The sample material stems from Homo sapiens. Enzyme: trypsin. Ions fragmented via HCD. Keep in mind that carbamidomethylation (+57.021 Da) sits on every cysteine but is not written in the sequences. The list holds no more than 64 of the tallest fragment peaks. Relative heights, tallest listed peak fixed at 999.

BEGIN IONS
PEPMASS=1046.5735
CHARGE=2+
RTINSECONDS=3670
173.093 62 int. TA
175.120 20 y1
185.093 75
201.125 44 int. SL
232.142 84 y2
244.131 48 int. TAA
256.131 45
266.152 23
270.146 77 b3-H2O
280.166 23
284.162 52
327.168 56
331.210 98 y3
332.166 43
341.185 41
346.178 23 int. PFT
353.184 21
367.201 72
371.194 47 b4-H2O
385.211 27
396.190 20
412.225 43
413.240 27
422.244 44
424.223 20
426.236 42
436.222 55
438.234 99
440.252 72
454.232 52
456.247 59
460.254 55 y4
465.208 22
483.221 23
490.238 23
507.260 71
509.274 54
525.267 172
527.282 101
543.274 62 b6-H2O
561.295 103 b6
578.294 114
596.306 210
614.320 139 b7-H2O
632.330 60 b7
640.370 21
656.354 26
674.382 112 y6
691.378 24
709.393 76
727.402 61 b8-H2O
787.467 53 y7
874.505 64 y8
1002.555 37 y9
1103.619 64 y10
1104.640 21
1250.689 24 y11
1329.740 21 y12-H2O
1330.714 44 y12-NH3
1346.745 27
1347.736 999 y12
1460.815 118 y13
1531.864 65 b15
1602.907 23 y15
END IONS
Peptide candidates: {"SSLTTAALPFTQSILTQ[+0.9840]VGR": "99%"}
Formula: C92H154N24O31; Calculated mass: 2091.1212 Da; Share of listed intensity explained: 57%; Bonds covered: 15 of 19; Species: Homo sapiens; Measured neutral mass: 2091.132 Da; Residues the ladder does not order: S1-T5